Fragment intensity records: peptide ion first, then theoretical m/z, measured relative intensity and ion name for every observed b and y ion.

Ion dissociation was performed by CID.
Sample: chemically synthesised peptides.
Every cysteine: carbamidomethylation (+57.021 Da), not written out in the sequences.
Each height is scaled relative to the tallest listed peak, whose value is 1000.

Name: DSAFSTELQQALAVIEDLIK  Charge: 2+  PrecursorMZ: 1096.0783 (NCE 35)
373.28 = 30 (y3)
421.17 = 30 (b4)
488.31 = 110 (y4)
508.20 = 20 (b5)
609.25 = 20 (b6)
617.35 = 360 (y5)
730.43 = 1000 (y6)
738.29 = 80 (b7)
829.50 = 560 (y7)
842.48 = 10 (y15++)
851.38 = 160 (b8)
886.00 = 40 (y16++)
900.54 = 820 (y8)
959.53 = 40 (y17++)
979.44 = 120 (b9)
1013.62 = 480 (y9)
1084.66 = 370 (y10)
1107.50 = 40 (b10)
1178.53 = 260 (b11)
1212.72 = 510 (y11)
1291.62 = 300 (b12)
1340.78 = 490 (y12)
1362.65 = 280 (b13)
1453.86 = 340 (y13)
1461.72 = 510 (b14)
1574.81 = 170 (b15)
1582.91 = 130 (y14)
1683.95 = 70 (y15)
1703.85 = 40 (b16)
1770.98 = 80 (y16)
1818.88 = 10 (b17)
1931.96 = 20 (b18)

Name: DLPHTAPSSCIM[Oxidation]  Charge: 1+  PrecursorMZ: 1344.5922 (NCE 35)
463.23 = 20 (b4)
526.20 = 20 (y4)
564.28 = 50 (b5)
635.31 = 240 (b6)
710.28 = 630 (y6)
732.37 = 10 (b7)
781.32 = 260 (y7)
819.40 = 40 (b8)
882.37 = 100 (y8)
906.43 = 70 (b9)
1019.43 = 210 (y9)
1066.46 = 150 (b10)
1116.48 = 1000 (y10)
1179.55 = 640 (b11)
1229.57 = 340 (y11)

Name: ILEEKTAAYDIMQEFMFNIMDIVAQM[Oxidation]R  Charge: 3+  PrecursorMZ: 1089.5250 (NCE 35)
322.15 = 40 (y2)
393.22 = 10 (b7++)
450.21 = 250 (y3)
485.26 = 20 (b4)
490.24 = 20 (y8++)
510.27 = 10 (b9++)
521.25 = 820 (y4)
546.78 = 20 (y9++)
567.79 = 20 (b10++)
613.36 = 50 (b5)
620.32 = 450 (y5)
624.33 = 20 (b11++)
677.34 = 30 (y11++)
689.85 = 20 (b12++)
714.40 = 40 (b6)
733.40 = 190 (y6)
742.86 = 30 (y12++)
753.88 = 20 (b13++)
785.44 = 120 (b7)
816.39 = 60 (y13++)
818.40 = 100 (b14++)
848.43 = 520 (y7)
856.48 = 140 (b8)
880.91 = 30 (y14++)
891.93 = 70 (b15++)
944.94 = 110 (y15++)
957.45 = 140 (b16++)
979.47 = 930 (y8)
1010.46 = 130 (y16++)
1019.54 = 240 (b9)
1030.99 = 100 (b17++)
1067.00 = 30 (y17++)
1092.55 = 10 (y9)
1124.52 = 40 (y18++)
1134.57 = 170 (b10)
1144.55 = 710 (b19++)
1206.05 = 60 (y19++)
1206.60 = 560 (y10)
1210.07 = 170 (b20++)
1241.57 = 60 (y20++)
1247.65 = 240 (b11)
1267.59 = 330 (b21++)
1277.09 = 70 (y21++)
1324.13 = 510 (b22++)
1327.61 = 40 (y22++)
1353.67 = 360 (y11)
1373.66 = 1000 (b23++)
1378.69 = 170 (b12)
1391.66 = 50 (y23++)
1409.18 = 180 (b24++)
1456.18 = 20 (y24++)
1473.21 = 340 (b25++)
1484.71 = 180 (y12)
1506.75 = 90 (b13)
1520.70 = 30 (y25++)
1546.73 = 200 (b26++)
1577.24 = 20 (y26++)
1631.77 = 100 (y13)
1635.79 = 110 (b14)
1760.82 = 50 (y14)
1782.86 = 70 (b15)
1888.88 = 10 (y15)
1913.90 = 50 (b16)

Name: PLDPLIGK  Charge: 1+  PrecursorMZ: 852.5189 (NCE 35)
317.22 = 70 (y3)
326.17 = 190 (b3)
423.22 = 10 (b4)
430.30 = 20 (y4)
527.36 = 1000 (y5)
536.31 = 160 (b5)
642.38 = 70 (y6)
649.39 = 440 (b6)
706.41 = 120 (b7)

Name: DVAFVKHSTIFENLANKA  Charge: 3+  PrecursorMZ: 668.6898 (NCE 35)
215.10 = 100 (b2)
218.15 = 20 (y2)
286.14 = 90 (b3)
332.19 = 40 (y3)
399.22 = 20 (b7++)
403.23 = 120 (y4)
433.21 = 130 (b4)
442.73 = 70 (b8++)
453.74 = 50 (y8++)
493.26 = 60 (b9++)
510.28 = 20 (y9++)
516.31 = 100 (y5)
532.28 = 100 (b5)
549.80 = 160 (b10++)
560.80 = 10 (y10++)
604.32 = 30 (y11++)
623.33 = 200 (b11++)
630.36 = 470 (y6)
687.86 = 60 (b12++)
736.90 = 130 (y13++)
744.88 = 190 (b13++)
759.40 = 260 (y7)
786.43 = 170 (y14++)
797.43 = 20 (b7)
801.42 = 270 (b14++)
836.94 = 350 (b15++)
859.96 = 430 (y15++)
884.46 = 170 (b8)
893.96 = 560 (b16++)
895.48 = 1000 (y16++)
906.47 = 480 (y8)
945.02 = 20 (y17++)
958.01 = 80 (b17++)
985.51 = 40 (b9)
1019.55 = 100 (y9)
1098.59 = 60 (b10)
1120.60 = 40 (y10)
1207.63 = 30 (y11)
1344.69 = 20 (y12)

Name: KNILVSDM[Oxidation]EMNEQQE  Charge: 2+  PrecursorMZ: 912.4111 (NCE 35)
276.12 = 40 (y2)
356.23 = 80 (b3)
385.72 = 60 (b7++)
404.18 = 60 (y3)
469.31 = 180 (b4)
523.76 = 50 (b9++)
533.22 = 30 (y4)
568.38 = 960 (b5)
647.26 = 110 (y5)
655.41 = 130 (b6)
710.83 = 20 (b12++)
770.44 = 150 (b7)
774.86 = 140 (b13++)
778.30 = 110 (y6)
838.88 = 660 (b14++)
917.48 = 20 (b8)
1046.52 = 160 (b9)
1054.38 = 140 (y8)
1169.41 = 110 (y9)
1177.56 = 290 (b10)
1256.44 = 1000 (y10)
1291.60 = 160 (b11)
1355.51 = 250 (y11)
1420.64 = 290 (b12)
1468.59 = 120 (y12)
1548.70 = 320 (b13)
1581.68 = 30 (y13)

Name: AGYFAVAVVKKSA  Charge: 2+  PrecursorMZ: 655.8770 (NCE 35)
292.13 = 170 (b3)
305.18 = 240 (y3)
351.73 = 20 (y7++)
401.26 = 70 (y8++)
433.28 = 350 (y4)
436.78 = 90 (y9++)
439.20 = 200 (b4)
503.79 = 30 (b10++)
510.23 = 790 (b5)
532.35 = 470 (y5)
567.84 = 120 (b11++)
591.85 = 210 (y11++)
609.30 = 380 (b6)
611.35 = 670 (b12++)
620.36 = 390 (y12++)
631.41 = 500 (y6)
680.34 = 330 (b7)
702.45 = 1000 (y7)
779.41 = 430 (b8)
801.52 = 680 (y8)
872.56 = 500 (y9)
878.48 = 370 (b9)
1006.57 = 110 (b10)
1019.62 = 140 (y10)
1134.67 = 220 (b11)

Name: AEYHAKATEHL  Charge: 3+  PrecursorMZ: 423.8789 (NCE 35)
201.09 = 140 (b2)
269.16 = 20 (y2)
349.70 = 20 (y6++)
350.67 = 40 (b6++)
385.21 = 70 (y7++)
386.19 = 170 (b7++)
453.74 = 130 (y8++)
499.25 = 40 (y4)
501.21 = 40 (b4)
535.27 = 1000 (y9++)
569.77 = 150 (b10++)
570.29 = 260 (y5)
572.25 = 30 (b5)
599.80 = 280 (y10++)
700.34 = 10 (b6)
769.42 = 40 (y7)

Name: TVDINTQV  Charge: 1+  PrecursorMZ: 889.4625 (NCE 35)
316.15 = 108 (b3)
347.19 = 62 (y3)
429.23 = 138 (b4)
461.24 = 323 (y4)
543.28 = 338 (b5)
574.32 = 138 (y5)
644.33 = 539 (b6)
689.35 = 231 (y6)
772.38 = 1000 (b7)

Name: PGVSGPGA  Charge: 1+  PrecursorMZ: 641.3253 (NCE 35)
244.13 = 1000 (y3)
254.15 = 160 (b3)
301.15 = 410 (y4)
341.18 = 330 (b4)
388.18 = 1000 (y5)
398.20 = 880 (b5)
487.25 = 280 (y6)
495.26 = 150 (b6)
544.27 = 150 (y7)
552.28 = 260 (b7)